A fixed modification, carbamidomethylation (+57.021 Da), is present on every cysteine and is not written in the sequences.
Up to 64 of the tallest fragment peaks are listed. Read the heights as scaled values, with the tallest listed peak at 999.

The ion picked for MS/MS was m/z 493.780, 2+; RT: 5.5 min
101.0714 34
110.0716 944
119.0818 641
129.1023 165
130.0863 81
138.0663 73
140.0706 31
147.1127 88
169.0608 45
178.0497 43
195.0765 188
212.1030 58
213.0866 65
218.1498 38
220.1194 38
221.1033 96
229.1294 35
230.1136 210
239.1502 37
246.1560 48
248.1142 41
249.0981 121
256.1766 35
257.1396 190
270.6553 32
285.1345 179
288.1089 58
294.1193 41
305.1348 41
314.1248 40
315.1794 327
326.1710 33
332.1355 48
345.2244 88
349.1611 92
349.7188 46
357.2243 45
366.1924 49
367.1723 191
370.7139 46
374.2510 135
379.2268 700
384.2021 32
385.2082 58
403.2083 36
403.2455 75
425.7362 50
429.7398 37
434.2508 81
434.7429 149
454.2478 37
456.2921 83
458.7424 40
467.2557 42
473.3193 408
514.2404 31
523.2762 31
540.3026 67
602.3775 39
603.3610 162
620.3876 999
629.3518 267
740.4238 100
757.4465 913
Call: TQHFVRAK - 99%
PTMs: none; Chemical formula: C44H71N15O11; Monoisotopic mass: 985.5457 Da; Bonds covered: 6 of 7; Protein: Tissue alpha-L-fucosidase (Fuca1, Q99LJ1); Organism: Mus musculus
Fragment annotation:
| m/z | ion |
|---|---|
| 101.0714 | imm(Q) |
| 110.0716 | imm(H) |
| 129.1023 | y(1)-H2O |
| 130.0863 | y(1)-NH3 |
| 147.1127 | y(1) |
| 212.1030 | b(2)-H2O |
| 213.0866 | b(2)-NH3 |
| 218.1498 | y(2) |
| 230.1136 | b(2) |
| 256.1766 | internal VR |
| 257.1396 | internal HF-CO |
| 285.1345 | internal HF |
| 349.1611 | b(3)-H2O |
| 357.2243 | y(3)-NH3 |
| 367.1723 | b(3) |
| 370.7139 | y(6)-NH3++ |
| 374.2510 | y(3) |
| 379.2268 | y(6)++ |
| 384.2021 | internal HFV |
| 385.2082 | b(6)++ |
| 403.2455 | internal FVR |
| 434.7429 | y(7)-NH3++ |
| 456.2921 | y(4)-NH3 |
| 473.3193 | y(4) |
| 514.2404 | b(4) |
| 540.3026 | internal HFVR |
| 603.3610 | y(5)-NH3 |
| 620.3876 | y(5) |
| 740.4238 | y(6)-NH3 |
| 757.4465 | y(6) |

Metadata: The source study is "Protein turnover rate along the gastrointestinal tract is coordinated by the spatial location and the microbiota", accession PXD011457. Species: Mus musculus. Recorded for this sample: fraction: SAX fraction pH 11. Proteolysis: trypsin. Ion dissociation was performed by HCD.